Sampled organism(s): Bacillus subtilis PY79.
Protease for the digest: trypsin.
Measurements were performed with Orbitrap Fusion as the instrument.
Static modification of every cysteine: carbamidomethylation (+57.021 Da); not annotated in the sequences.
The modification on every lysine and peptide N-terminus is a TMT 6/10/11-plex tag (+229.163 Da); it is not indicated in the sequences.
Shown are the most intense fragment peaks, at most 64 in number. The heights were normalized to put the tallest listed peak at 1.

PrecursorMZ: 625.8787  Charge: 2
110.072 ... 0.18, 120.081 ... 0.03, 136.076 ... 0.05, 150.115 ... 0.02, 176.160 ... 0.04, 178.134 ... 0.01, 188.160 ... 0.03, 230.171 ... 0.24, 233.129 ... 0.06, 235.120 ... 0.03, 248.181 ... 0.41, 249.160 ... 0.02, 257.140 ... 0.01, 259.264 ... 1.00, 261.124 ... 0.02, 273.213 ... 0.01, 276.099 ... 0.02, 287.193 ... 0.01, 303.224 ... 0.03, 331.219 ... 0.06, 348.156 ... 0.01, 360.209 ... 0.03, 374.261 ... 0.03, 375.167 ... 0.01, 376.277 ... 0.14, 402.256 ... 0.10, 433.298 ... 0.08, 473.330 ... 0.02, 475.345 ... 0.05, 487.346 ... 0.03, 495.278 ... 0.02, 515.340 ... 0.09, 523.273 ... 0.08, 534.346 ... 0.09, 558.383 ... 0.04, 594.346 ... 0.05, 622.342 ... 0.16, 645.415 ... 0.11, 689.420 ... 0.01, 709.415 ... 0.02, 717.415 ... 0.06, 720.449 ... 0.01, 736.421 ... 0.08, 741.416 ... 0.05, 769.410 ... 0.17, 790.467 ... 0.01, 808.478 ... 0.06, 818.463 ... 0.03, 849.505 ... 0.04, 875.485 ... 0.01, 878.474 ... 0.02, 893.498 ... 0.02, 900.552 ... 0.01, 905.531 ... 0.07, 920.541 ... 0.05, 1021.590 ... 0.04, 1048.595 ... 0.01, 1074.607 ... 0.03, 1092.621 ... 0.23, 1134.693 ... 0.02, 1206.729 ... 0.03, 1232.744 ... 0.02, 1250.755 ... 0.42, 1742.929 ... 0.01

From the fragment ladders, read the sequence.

Given a precursor m/z of 625.8787 and a charge of 2+, the neutral mass equals 1249.743 Da.

From the C-terminus, the y series, with water plus one proton (19.018) as its origin:
y1 376.277: +357.259 = K(+229.16)
y2 433.298: +57.021 = G
y3 534.346: +101.048 = T
y 736.421: +202.075 = a gap that could be A + M, or D + S
y 849.505: +113.084 = L/I
y 920.541: +71.036 = A
Last y ion to whole peptide (MH+): 330.21 = T with the terminal +229.16

b series (read from the N-terminus; start 1.007, a proton):
b1 331.219: +330.212 = T with the terminal +229.16
b2 402.256: +71.037 = A
b3 515.340: +113.084 = L/I
b 717.415: +202.075 = a gap that could be A + M, or D + S
b 818.463: +101.048 = T
b 875.485: +57.022 = G
Last b -> MH+ - H2O (whole peptide): 357.25 = K(+229.16)

Together the steps give TAL[202.075]TGK, with each open stretch written as its mass. I and L are not distinguished.

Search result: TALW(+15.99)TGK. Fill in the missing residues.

W(+15.99) weighs 202.074, for the gap of 202.075.
The peptide's calculated mass is 1249.744 Da.

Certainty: 0.90
Ion assignments: y1 = 376.28, y2 = 433.30, y3 = 534.35, y4 = 736.42, y5 = 849.51, y6 = 920.54, b1 = 331.22, b2 = 402.26, b3 = 515.34, b4 = 717.42, b5 = 818.46, b6 = 875.49, a1 = 303.22, a2 = 374.26, a3 = 487.35, a4 = 689.42, a5 = 790.47, parent = 1250.76, whole tag = 230.17